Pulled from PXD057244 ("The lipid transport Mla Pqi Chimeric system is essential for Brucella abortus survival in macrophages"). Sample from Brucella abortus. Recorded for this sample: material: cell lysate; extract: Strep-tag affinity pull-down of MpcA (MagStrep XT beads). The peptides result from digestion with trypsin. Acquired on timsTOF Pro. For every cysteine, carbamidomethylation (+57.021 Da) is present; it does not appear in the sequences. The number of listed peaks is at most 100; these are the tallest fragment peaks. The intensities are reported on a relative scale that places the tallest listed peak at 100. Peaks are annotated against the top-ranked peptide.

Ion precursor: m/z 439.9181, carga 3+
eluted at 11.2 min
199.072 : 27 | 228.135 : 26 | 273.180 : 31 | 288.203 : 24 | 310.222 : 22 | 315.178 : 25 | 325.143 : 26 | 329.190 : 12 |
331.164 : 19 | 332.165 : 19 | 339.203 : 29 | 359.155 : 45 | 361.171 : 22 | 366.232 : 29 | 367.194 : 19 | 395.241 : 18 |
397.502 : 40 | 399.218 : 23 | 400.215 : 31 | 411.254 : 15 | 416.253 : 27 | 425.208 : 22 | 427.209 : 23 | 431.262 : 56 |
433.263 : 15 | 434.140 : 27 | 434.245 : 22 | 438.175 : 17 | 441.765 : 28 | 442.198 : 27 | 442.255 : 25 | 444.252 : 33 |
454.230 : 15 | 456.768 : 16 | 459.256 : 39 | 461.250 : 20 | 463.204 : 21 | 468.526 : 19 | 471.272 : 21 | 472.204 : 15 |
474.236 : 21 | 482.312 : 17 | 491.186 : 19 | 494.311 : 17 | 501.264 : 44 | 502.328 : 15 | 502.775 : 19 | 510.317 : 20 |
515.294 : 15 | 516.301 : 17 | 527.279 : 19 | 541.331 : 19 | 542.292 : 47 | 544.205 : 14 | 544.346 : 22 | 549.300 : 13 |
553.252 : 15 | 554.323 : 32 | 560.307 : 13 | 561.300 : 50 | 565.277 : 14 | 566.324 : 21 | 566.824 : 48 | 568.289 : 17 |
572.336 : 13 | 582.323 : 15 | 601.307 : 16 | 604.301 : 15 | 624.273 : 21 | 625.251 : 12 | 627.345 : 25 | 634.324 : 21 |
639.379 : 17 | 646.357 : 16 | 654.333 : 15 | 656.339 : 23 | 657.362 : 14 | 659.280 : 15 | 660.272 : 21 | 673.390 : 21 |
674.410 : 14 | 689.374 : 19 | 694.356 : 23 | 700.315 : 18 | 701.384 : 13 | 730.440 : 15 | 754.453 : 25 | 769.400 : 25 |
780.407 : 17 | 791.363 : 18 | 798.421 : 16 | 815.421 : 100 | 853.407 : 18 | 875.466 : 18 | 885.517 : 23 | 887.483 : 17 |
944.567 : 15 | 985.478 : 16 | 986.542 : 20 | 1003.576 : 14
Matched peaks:
431.26	y4
560.31	y5
673.39	y6
566.32	y10++
887.48	b8
444.25	b8++
501.26	b9++
542.29	y5-H2O
627.35	b6-H2O
434.25	prec-NH3+++
Proposed peptides: {"SVKKSDIENVAK": "fairly high, 90%"}
Molecular formula: C56H100N16O20
Theoretical neutral mass: 1316.7300 Da
Precursor error: +1.9 ppm
Backbone bonds with an ion: 5 of 11
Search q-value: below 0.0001
Protein match: Aconitate hydratase (acnA, Q57FS8)
Location: 58-69
Residues the ladder does not order: S1-V2, K3-D6, V10-K12